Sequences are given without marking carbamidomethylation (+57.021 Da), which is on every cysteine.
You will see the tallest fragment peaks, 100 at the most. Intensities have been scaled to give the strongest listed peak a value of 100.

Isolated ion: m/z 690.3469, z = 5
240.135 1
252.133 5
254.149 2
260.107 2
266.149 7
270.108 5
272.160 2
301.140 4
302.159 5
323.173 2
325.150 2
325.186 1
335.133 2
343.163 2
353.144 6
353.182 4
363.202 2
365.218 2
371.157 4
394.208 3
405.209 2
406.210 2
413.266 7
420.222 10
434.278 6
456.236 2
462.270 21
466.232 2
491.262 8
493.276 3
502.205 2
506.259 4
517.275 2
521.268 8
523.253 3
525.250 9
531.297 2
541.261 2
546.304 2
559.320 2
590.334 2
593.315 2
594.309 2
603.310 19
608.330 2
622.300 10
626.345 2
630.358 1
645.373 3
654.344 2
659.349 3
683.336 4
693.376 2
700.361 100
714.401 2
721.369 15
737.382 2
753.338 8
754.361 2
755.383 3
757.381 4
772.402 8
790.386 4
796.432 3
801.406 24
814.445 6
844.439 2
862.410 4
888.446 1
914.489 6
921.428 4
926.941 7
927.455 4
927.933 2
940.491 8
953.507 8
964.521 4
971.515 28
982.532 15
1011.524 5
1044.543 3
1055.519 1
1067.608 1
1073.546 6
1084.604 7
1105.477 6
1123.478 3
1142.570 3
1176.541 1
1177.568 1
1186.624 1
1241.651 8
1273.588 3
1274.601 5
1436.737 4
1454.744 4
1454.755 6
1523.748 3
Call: GAMPPAPVPPGTPAPPGPAAMMPDGTLGLTPPTTER [90%]
Modified residues: none; Calculated monoisotopic mass: 3446.7037 Da; Precursor mass error: -1.6 ppm; Explained intensity: 65%; Cleavages seen: 16 of 35; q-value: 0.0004; Order not shown by the fragments: G1-M3, P4-A6, P9-T12, P13-A14, P16-M22, P23-T26, T34-R36
Peak identities: 405.209 y3; 506.259 y4; 603.310 y5; 302.159 y5^2; 700.361 y6; 801.406 y7; 914.489 y8; 971.515 y9; 1084.604 y10; 1454.744 y14; 1055.519 y21^2; 260.107 b3; 525.250 b6; 622.300 b7; 721.369 b8; 1073.546 b12; 1241.651 b14; 683.336 y6-NH3; 953.507 y9-H2O; 1436.737 y14-H2O; 594.309 a7; 693.376 a8; 240.135 int(PAA); 252.133 int(PPG); 254.149 int(GTL-H2O); 266.149 int(PPA); 270.108 int(PDG); 272.160 int(GTL); 323.173 int(APPG); 353.182 int(PPGT); 363.202 int(PPAP); 365.218 int(PAPV); 371.157 int(PDGT); 394.208 int(PGPAA); 420.222 int(PAPPG); 462.270 int(PPAPV); 491.262 int(PPGPAA); 517.275 int(PAPPGP); 521.268 int(PPGTPA); 541.261 int(PDGTLG); 559.320 int(PPAPVP)

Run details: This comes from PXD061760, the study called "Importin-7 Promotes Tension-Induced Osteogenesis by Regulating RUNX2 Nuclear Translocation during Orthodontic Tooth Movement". Material from Rattus norvegicus was analysed. The protease used was trypsin. Instrument used: Q Exactive. The software merged each recognised isotope cluster into one peak at charge 1.